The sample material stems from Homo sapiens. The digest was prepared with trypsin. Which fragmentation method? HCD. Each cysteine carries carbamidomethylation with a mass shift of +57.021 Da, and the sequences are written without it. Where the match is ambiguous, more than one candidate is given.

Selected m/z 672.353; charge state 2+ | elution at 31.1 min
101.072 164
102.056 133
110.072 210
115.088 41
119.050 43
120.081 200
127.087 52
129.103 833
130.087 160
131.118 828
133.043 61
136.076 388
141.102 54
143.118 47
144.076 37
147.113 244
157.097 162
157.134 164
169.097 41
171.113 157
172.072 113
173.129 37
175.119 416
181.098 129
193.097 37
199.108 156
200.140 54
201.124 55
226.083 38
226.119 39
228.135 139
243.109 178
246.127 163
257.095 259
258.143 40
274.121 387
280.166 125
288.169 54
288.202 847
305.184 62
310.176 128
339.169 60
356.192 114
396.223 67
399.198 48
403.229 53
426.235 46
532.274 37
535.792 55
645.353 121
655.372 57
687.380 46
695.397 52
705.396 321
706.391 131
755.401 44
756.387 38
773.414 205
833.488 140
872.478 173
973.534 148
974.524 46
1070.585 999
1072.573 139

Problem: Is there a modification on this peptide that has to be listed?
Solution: No, nothing to report.

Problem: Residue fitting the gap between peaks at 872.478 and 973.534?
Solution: With a residue mass of 101.048, threonine (T) matches the gap of 101.056.

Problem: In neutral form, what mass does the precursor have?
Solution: 1342.691 Da = 2 × (m/z − 1.00728).

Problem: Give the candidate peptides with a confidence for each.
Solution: LCPTVQLEDIR
Confidence in the match: high

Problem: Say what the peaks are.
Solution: 101.072 imm Q, 102.056 imm E, 133.043 imm C(cam), 175.119 y1, 246.127 a2, 274.121 b2, 288.202 y2, 403.229 y3, 426.235 int. PTVQ, 532.274 y4, 535.792 y9^2, 645.353 y5, 755.401 y6-H2O, 756.387 y6-NH3, 773.414 y6, 872.478 y7, 973.534 y8, 1070.585 y9

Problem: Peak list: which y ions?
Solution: y1, y2, y3, y4, y5, y6, y7, y8 and y9.

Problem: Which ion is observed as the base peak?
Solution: Identity of m/z 1070.585: y9 - the last 9 residues (PTVQLEDIR), charge 1+.

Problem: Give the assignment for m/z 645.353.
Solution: m/z 645.353: y5, the last 5 residues (LEDIR), charge 1+.

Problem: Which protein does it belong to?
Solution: Transient receptor potential cation channel subfamily V member 2 (TRPV2, Q9Y5S1), residues 280 to 290.